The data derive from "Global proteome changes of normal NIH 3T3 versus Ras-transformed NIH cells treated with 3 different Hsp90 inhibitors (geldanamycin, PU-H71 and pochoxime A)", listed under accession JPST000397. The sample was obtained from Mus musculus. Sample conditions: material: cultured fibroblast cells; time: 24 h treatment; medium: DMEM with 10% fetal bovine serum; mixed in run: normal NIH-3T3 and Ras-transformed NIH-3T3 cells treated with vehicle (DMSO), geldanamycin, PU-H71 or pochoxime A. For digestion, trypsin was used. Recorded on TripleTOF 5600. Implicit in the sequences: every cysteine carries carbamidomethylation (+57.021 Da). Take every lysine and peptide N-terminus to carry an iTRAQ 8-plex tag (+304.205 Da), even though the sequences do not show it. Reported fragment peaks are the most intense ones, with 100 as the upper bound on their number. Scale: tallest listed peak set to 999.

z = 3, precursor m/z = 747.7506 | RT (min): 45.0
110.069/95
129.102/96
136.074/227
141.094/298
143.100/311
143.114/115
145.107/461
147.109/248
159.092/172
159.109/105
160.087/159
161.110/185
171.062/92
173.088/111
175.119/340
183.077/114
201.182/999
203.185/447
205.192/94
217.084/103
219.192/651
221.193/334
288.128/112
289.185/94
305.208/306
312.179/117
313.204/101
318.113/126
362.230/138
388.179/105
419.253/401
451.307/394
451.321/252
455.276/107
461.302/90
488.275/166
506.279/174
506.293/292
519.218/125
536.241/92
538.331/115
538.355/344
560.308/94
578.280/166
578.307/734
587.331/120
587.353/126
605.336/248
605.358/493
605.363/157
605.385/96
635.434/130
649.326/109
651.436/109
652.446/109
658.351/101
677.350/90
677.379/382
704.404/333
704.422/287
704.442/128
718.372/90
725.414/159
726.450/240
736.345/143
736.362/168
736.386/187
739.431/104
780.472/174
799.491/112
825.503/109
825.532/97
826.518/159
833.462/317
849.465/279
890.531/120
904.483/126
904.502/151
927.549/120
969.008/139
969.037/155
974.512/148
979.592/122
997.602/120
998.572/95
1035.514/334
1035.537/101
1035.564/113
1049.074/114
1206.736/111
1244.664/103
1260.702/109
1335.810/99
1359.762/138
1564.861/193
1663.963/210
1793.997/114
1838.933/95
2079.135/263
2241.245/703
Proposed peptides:
#1 GTDVPKWISIMTER (confidence 99%)
Modified residues: only the fixed ones
Elemental formula: C86[13C]14H165N25[15N]2O28S
Calculated mass: 2240.2448 Da
Share of listed intensity explained: 21%
Bonds covered: 9 of 13
Protein: Annexin A2 (Anxa2, P07356)
Taxon: Mus musculus
Stretches of unproven order: T2-D3, P5-K6, M11-E13
Fragment matches: [(578.31, "b3"), (2241.25, "prec"), (677.38, "b4"), (175.12, "y1"), (849.47, "y7"), (1663.96, "y11"), (1564.86, "y10"), (159.09, "imm W"), (736.36, "y6"), (725.41, "y9-18^2"), (362.23, "b1"), (519.22, "y4-17"), (1206.74, "b6"), (649.33, "y5"), (388.18, "y3-17"), (1035.54, "y8"), (560.31, "b3-18"), (536.24, "y4")]